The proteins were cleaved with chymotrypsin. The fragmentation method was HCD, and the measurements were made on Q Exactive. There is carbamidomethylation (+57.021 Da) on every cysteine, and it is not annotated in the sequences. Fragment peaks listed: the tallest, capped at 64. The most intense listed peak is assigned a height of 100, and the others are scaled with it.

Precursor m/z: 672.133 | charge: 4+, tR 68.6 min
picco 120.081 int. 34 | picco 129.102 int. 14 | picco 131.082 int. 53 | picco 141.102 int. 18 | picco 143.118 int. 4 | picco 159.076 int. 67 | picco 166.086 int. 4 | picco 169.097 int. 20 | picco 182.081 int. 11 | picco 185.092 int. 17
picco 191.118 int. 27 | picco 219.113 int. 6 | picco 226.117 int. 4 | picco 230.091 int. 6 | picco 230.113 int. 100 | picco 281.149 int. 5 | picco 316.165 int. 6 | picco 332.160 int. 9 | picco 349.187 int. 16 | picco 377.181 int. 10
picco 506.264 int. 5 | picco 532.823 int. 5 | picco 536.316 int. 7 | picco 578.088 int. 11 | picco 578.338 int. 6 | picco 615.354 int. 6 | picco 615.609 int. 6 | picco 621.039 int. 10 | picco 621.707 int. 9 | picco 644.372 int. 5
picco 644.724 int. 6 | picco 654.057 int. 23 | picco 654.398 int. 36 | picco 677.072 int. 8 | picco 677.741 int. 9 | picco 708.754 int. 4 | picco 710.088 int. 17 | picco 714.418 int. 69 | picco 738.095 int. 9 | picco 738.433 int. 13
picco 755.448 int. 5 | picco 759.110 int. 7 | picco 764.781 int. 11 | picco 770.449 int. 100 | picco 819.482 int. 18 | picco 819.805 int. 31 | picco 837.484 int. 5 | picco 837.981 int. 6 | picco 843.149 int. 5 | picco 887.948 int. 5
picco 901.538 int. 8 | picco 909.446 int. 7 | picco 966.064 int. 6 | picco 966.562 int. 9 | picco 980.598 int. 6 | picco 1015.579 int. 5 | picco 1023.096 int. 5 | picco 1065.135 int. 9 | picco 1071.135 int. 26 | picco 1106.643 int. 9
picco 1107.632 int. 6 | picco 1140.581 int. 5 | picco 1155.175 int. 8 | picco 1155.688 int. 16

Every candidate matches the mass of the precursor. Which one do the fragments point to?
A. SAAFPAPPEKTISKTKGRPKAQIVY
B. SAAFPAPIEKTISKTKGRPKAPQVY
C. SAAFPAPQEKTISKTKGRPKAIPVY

Final answer: B, SAAFPAPIEKTISKTKGRPKAPQVY. Ion types: b and y; matched: 15 for A, 19 for B and 13 for C.

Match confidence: 99%
What each peak is: 770.45 [y21+++], 230.11 [b3], 714.42 [y19+++], 159.08 [b2], 131.08 [a2], 120.08 [imm F], 191.12 [AF-CO internal], 1071.14 [y19++], 169.10 [PA internal], 141.10 [PA-CO internal], 819.48 [y22+++], 349.19 [a4], 738.43 [y20+++ isotope], 182.08 [y1], 377.18 [b4], 1106.64 [y20++], 966.56 [y17++ isotope], 738.10 [y20+++], 901.54 [y16++], 1155.18 [y21++], 966.06 [y17++], 219.11 [AF internal], 837.98 [y15++ isotope], 316.17 [AFP internal], 1015.58 [y9], 644.37 [y17+++], 843.15 [y23+++], 506.26 [y4], 837.48 [y15++], 281.15 [y2], 226.12 [PQ internal]